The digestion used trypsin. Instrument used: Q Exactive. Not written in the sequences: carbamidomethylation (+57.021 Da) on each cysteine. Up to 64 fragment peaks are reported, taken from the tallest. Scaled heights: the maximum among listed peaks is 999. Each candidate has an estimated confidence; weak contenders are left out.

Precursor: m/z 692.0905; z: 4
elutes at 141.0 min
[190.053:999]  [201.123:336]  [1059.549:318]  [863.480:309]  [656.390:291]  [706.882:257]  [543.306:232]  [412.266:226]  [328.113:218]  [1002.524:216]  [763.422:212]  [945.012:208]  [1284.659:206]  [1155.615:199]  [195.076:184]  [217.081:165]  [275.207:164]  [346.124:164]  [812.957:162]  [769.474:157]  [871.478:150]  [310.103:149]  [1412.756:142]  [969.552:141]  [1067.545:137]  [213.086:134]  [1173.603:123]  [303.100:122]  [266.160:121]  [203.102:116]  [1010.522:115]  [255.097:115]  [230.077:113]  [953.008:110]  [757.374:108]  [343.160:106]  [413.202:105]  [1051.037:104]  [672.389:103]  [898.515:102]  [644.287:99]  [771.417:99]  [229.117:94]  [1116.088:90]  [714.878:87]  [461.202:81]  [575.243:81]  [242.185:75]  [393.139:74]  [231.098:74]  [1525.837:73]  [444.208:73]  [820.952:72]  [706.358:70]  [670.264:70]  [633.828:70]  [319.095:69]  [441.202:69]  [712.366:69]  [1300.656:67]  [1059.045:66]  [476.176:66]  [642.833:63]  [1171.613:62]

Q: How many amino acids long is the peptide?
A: Its length is 23 residues.

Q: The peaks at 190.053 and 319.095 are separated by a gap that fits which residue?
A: A residue mass of 129.043, that of glutamate (E), matches the observed gap of 129.042.

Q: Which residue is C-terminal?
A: Residue: lysine (K).

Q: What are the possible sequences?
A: [+42.0106]-M[+15.9949]ETDLNDYTVIKEGEAEILMHKK
Est. probability: 99%

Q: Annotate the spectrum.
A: y2 275.207; y3 412.266; y4 543.306; y5 656.390; y6 769.474; y7 898.515; y8 969.552; y10 1155.615; y11 1284.659; y11²⁺ 642.833; y12 1412.756; y12²⁺ 706.882; y13 1525.837; y13²⁺ 763.422; y14²⁺ 812.957; y15²⁺ 863.480; y16²⁺ 945.012; y17²⁺ 1002.524; y18²⁺ 1059.549; y19²⁺ 1116.088; y20²⁺ 1173.603; b1 190.053; b2 319.095; y11-H2O²⁺ 633.828; y18-NH3²⁺ 1051.037; b2-CH4SO 255.097; internal TV 201.123; internal ET-CO 203.102; internal ET-H2O 213.086; internal TD 217.081; internal DL 229.117; internal ND 230.077; internal ET 231.098; internal IK 242.185; internal HK 266.160; internal ETD-H2O 328.113; internal DLN 343.160; internal ETD 346.124; internal NDY 393.139; internal TDLN 444.208

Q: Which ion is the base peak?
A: m/z: 190.053 | Ion: b1 | Description: the first residue (M), charge 1+

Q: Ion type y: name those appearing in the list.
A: y2, y3, y4, y5, y6, y7, y8, y10, y11, y12, y13, y14, y15, y16, y17, y18, y19 and y20.